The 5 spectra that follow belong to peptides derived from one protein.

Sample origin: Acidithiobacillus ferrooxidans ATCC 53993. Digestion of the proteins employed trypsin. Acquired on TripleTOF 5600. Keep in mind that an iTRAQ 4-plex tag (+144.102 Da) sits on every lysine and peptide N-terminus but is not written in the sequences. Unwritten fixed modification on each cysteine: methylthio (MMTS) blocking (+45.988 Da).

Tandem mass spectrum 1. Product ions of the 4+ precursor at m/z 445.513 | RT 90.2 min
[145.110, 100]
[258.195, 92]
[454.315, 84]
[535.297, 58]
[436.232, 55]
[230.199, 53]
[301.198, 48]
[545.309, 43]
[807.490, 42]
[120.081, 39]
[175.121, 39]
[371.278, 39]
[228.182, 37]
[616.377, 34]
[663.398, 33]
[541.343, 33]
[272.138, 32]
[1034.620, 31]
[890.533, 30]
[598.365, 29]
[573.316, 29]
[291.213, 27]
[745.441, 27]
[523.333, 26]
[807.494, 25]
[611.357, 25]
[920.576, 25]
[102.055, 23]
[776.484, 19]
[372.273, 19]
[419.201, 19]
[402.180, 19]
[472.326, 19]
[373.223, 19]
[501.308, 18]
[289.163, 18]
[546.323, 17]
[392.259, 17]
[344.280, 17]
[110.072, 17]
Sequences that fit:
1) LLTSGENIKVFNR (confidence 99%)
Ion assignments: imm(E) (102.06); imm(F) (120.08); intact tag (145.11); y1 (175.12); a1 (230.20); b1 (258.20); y2-NH3 (272.14); y2 (289.16); internal KV-CO (344.28); b2 (371.28); internal KV (372.27); y3-NH3 (419.20); y3 (436.23); b3-H2O (454.32); b3 (472.33); y4 (535.30); b4-H2O (541.34); b5-H2O (598.37); b5 (616.38); b10-H2O++ (663.40); y5 (807.49); y6 (920.58); y7 (1034.62)

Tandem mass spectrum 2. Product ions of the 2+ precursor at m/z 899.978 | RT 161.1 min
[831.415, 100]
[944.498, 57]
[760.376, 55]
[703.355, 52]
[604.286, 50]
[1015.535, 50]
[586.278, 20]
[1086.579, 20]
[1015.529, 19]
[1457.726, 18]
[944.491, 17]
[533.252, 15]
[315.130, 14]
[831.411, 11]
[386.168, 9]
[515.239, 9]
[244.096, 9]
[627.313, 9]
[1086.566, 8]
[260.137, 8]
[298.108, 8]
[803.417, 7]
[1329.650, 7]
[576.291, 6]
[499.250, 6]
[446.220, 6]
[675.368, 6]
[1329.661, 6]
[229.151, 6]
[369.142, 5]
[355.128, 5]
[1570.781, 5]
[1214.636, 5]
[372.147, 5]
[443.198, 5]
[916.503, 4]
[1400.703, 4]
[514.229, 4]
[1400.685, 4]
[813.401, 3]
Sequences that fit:
1) DWSAVGALAAQDAGLLP (confidence 99%)
Ion assignments: y2 (229.15); internal QD (244.10); b1 (260.14); internal AQD (315.13); internal AAQD (386.17); b2 (446.22); b3-H2O (515.24); b3 (533.25); a4 (576.29); b4-H2O (586.28); b4 (604.29); b5 (703.36); b6 (760.38); a7 (803.42); b7-H2O (813.40); b7 (831.41); a8 (916.50); b8 (944.50); b9 (1015.54); b10 (1086.57); b11 (1214.64); b12 (1329.65); b13 (1400.69); b14 (1457.73); b15 (1570.78)

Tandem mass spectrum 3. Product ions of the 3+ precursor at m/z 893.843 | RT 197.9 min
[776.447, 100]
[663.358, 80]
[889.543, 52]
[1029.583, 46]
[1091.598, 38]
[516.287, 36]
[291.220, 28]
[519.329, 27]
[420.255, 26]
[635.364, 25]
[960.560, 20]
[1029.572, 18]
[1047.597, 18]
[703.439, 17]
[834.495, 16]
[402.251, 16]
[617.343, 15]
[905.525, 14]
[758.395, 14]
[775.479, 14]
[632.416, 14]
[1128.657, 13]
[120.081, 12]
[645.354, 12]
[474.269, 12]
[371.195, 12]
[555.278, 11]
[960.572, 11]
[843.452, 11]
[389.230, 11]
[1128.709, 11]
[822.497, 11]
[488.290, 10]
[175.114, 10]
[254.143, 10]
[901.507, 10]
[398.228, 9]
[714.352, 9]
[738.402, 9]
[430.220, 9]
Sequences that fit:
1) LSGNFLIASVIESLGEAMALVEK (confidence 99%)
Ion assignments: imm(F) (120.08); y1 (291.22); internal LGEA (371.20); b3 (402.25); y2 (420.26); internal NFLI (488.29); b4 (516.29); y3 (519.33); y4 (632.42); a5 (635.36); b5-H2O (645.35); b5 (663.36); y5 (703.44); b6 (776.45); y6 (834.50); b7 (889.54); y7 (905.53); b8 (960.56); b9-H2O (1029.58); b9 (1047.60); y9 (1091.60); b10-H2O (1128.66)

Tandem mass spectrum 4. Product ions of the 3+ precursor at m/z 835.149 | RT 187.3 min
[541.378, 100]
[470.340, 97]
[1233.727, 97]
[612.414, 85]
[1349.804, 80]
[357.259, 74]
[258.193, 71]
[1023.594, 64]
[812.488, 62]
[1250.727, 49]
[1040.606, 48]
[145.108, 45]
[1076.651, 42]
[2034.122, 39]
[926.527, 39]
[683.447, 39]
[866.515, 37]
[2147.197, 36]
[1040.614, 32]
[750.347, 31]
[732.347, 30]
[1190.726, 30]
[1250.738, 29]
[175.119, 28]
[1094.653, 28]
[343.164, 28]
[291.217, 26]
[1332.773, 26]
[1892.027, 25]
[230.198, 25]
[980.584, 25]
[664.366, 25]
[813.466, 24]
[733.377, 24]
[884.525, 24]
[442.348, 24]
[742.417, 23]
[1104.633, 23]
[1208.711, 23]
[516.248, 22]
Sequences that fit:
1) LVLAAAENLDVPLPLASLLRDR (confidence 99%)
Ion assignments: intact tag (145.11); y1 (175.12); a1 (230.20); b1 (258.19); b2 (357.26); a3 (442.35); b3 (470.34); b4 (541.38); b5 (612.41); b6 (683.45); y6-NH3 (742.42); b7 (812.49); y7-NH3 (813.47); b8 (926.53); y9-NH3 (1023.59); y9 (1040.61); y11-NH3 (1233.73); y11 (1250.74); b12-H2O (1332.77); y12 (1349.80); y17 (1892.03); y19 (2034.12); y20 (2147.20)

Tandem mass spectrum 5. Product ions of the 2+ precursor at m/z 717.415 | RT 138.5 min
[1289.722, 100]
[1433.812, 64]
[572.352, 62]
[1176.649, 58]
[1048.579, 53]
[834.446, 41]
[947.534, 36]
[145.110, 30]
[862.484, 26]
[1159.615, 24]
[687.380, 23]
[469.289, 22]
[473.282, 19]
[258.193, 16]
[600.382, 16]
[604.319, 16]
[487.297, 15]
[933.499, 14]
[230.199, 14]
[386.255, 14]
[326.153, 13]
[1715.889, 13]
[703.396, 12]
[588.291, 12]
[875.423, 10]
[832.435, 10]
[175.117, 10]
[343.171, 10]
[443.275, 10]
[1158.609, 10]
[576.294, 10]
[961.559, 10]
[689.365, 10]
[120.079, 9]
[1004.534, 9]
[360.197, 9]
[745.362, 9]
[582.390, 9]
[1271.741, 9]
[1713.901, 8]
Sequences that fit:
1) LQTLFDVIGQR (confidence 99%)
Ion assignments: imm(F) (120.08); intact tag (145.11); y1 (175.12); a1 (230.20); b1 (258.19); y3-NH3 (343.17); y3 (360.20); b2 (386.26); b3-H2O (469.29); y4 (473.28); b3 (487.30); y5 (572.35); b4 (600.38); y6 (687.38); y7 (834.45); b6 (862.48); y8 (947.53); b7 (961.56); y9 (1048.58); y10-H2O (1158.61); y10-NH3 (1159.62); y10 (1176.65)

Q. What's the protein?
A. NAD(P)-dependent oxidoreductase (DN052_07925, A0A2W1KPB3).

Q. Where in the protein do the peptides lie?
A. LLTSGENIKVFNR (19-31), LQTLFDVIGQR (145-155), LSGNFLIASVIESLGEAMALVEK (171-193), LVLAAAENLDVPLPLASLLRDR (243-264), DWSAVGALAAQDAGLLP (277-293).

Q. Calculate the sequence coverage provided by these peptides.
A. They cover 29% of the protein, 86 of its 293 residues.